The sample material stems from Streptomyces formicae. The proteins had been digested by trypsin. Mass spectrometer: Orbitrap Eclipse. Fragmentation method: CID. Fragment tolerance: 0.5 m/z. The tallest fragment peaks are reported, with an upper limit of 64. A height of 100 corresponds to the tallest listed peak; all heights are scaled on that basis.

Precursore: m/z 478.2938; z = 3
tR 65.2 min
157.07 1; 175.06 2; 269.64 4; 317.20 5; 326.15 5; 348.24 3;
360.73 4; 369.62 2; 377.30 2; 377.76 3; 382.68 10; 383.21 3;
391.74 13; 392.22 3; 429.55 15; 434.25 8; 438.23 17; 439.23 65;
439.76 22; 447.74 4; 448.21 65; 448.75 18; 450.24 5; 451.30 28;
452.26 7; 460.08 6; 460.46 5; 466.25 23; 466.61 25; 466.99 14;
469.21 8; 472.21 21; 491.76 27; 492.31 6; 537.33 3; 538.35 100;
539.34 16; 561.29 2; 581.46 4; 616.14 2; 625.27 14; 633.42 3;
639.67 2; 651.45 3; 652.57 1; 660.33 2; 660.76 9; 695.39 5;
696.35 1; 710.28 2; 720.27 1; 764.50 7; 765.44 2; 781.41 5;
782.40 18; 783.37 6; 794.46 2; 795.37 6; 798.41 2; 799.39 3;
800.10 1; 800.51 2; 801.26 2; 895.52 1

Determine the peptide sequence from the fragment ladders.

Precursor at m/z 478.2938 and 3+, hence neutral mass 1431.860 Da.

We read the y series from the C-terminus, starting from water plus a proton (19.018):
y1 451.30: +432.28 = K(+304.21)
y2 538.35: +87.05 = S
y3 651.45: +113.10 = L/I
The last y ion falls 781.42 short of MH+, which corresponds to a gap that this step does not resolve

b ions in order from the N-terminus, measured from a proton (1.007):
b2 581.46: +580.45 = a gap that could be E + F, or E + M(+15.99), or L/I + Y, after taking off the terminal +304.21
b3 695.39: +113.93 = N
b4 782.40: +87.01 = S
b5 895.52: +113.12 = L/I
Going from the last b ion to the whole peptide (MH+ minus water): 519.34 = a gap that could be K(+304.21) + S

These steps get as far as [580.45 Da]NSLSK(tmtpro), leaving the gaps open. I and L are not distinguished.

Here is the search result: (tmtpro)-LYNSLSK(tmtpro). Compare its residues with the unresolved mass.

(tmtpro)-LY weighs 580.355, for the gap of 580.45.
Calculated mass 1431.858 Da; observed 1431.860 Da.

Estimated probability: 0.99
Ion assignments: y2 538.35; b5-H2O(2+) 439.23; b5(2+) 448.21; y1 451.30; b6(2+) 491.76; b4 782.40; y2+i 539.34; b4(2+) 391.74; b4-H2O(2+) 382.68; y1-NH3 434.25; y1+i 452.26; b4+i 783.37; b3 695.39; b2 581.46; y3-H2O 633.42; y3 651.45; b3+i 696.35; b5 895.52; y3+i 652.57